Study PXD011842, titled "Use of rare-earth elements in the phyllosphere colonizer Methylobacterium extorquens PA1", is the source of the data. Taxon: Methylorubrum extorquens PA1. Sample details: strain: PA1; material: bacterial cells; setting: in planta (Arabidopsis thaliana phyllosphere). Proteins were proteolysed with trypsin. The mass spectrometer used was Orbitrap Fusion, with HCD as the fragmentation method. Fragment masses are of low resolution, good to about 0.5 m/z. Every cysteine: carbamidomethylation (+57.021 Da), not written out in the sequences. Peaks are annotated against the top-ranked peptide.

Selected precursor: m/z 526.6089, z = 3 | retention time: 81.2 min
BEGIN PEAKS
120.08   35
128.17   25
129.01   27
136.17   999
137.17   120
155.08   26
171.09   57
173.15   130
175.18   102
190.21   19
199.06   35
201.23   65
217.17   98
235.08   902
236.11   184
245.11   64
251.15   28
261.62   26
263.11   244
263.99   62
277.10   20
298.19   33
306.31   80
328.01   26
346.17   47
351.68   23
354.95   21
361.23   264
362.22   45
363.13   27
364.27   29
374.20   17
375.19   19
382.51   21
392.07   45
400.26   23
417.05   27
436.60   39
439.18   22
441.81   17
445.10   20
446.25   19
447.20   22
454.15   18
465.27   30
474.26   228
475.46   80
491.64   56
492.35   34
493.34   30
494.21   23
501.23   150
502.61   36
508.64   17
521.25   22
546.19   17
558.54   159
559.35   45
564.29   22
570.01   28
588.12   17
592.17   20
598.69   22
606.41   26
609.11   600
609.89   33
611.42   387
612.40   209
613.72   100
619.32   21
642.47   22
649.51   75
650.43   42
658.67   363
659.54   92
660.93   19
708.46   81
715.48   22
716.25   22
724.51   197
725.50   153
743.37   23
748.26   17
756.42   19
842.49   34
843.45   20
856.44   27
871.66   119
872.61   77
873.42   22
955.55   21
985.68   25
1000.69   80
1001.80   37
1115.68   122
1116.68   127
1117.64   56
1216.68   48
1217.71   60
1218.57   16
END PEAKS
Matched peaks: 175.18: y1 +R | 361.23: y2 +W | 474.26: y3 +I | 611.42: y4 +H | 306.31: y4 2+ | 724.51: y5 +L | 871.66: y6 +F | 1000.69: y7 +E | 501.23: y7 2+ | 1115.68: y8 +D | 558.54: y8 2+ | 1216.68: y9 +T | 609.11: y9 2+ | 658.67: y10 2+ +V | 263.11: b2 +YV | 1217.71: b10 | 235.08: a2 | 120.08: Imm-F | 136.17: Imm-Y | 872.61: y6 M+1 | 1001.80: y7 M+1 | 1218.57: b10 M+1
Matches: {"YVVTDEFLHIWR": "99%"}
Mods: none; Monoisotopic mass: 1576.8038 Da; Matched intensity: 61%; Bonds covered: 10 of 11; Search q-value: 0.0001; Protein match: Alkanesulfonate monooxygenase (ssuD, B7KX11); Precursor neutral mass: 1576.805 Da